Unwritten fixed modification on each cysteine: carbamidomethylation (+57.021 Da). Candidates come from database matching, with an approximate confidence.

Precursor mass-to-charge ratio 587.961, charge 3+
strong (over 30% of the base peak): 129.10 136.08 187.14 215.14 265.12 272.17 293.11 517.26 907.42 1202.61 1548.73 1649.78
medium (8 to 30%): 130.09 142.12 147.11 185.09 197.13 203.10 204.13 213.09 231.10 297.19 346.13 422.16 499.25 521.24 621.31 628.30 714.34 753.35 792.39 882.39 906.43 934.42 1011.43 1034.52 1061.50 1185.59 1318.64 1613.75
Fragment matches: y1-H2O+ 129.10, y1-NH3+ 130.09, y1+ 147.11, int DP-CO 185.09, a2+ 187.14, b2-H2O+ 197.13, int TT 203.10, y2+ 204.13, int DP 213.09, b2+ 215.14, int TE 231.10, int PAK 297.19, int TED 346.13, y5-H2O+ 499.25, y5+ 517.26, y6-NH3+ 628.30, y7+ 792.39, y8+ 906.43, y9+ 1034.52, y11-NH3+ 1185.59, y11+ 1202.61
Possible peptides: {"ITTEDPAKNFQPDTGK": "99%"}
Modifications: none; Elemental formula: C76H120N20O28; Calculated monoisotopic mass: 1760.8581 Da; Share of listed intensity explained: 52%; Cleavages seen: 8 of 15; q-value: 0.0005; Source protein: Pyruvate carboxylase (SMACR_05967, A0A8S8ZUM7); Position in protein: 365-380

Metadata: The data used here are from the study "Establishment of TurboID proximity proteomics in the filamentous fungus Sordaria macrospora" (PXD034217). The sample material stems from Sordaria macrospora. Sample conditions: material: mycelium; medium: Sordaria Westergaard's medium with 50 nM biotin and 40 mg/L arginine; time: 4 days growth; treatment: biotin boost 10 µM, 30 min; extract: biotin affinity purification (Strep-Tactin). Digestion of the proteins employed trypsin. The measurements were made on Q Exactive HF. Charge deconvolution was applied to those fragments whose charge was readable.